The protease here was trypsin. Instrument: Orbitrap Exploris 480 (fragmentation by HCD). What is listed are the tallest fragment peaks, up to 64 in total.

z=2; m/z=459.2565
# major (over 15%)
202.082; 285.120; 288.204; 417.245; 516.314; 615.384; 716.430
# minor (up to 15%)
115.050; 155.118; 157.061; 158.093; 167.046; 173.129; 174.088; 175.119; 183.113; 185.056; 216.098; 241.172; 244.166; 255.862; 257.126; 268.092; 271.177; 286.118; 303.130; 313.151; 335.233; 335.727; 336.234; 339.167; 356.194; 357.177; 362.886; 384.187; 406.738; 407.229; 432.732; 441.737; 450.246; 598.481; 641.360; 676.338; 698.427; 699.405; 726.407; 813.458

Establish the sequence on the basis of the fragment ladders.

Taking the precursor at m/z 459.2565 with its charge of 2+, we get a neutral mass of 916.498 Da.

y ladder from the C-terminus, baseline water + proton = 19.018:
y1 175.119: +156.101 = R
y2 288.204: +113.085 = L/I
y3 417.245: +129.041 = E
y4 516.314: +99.069 = V
y5 615.384: +99.070 = V
y6 716.430: +101.046 = T
Last y ion to whole peptide (MH+): 201.08 = a gap that fits N + S (order open)

b series | from N-terminus | start H+ (1.007):
b2 202.082: +201.075 = a gap that fits N + S (order open)
b3 303.130: +101.048 = T

Reading, N- to C-terminus: [201.075]TVVELR (unresolved stretches are given as masses). Any L could be I.

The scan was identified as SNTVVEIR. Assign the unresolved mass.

201.075: SN, 201.075 by calculation
The whole peptide comes to 916.498 Da, against 916.498 measured.

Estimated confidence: 99%
Matched peaks: {"158.093": "y1-NH3+", "174.088": "a2+", "175.119": "y1+", "185.056": "b2-NH3+", "202.082": "b2+", "216.098": "internal NT", "271.177": "y2-NH3+", "285.120": "b3-H2O+", "288.204": "y2+", "303.130": "b3+", "384.187": "b4-H2O+", "406.738": "y7-H2O++", "407.229": "y7-NH3++", "417.245": "y3+", "450.246": "p-H2O++", "516.314": "y4+", "615.384": "y5+", "699.405": "y6-NH3+", "716.430": "y6+"}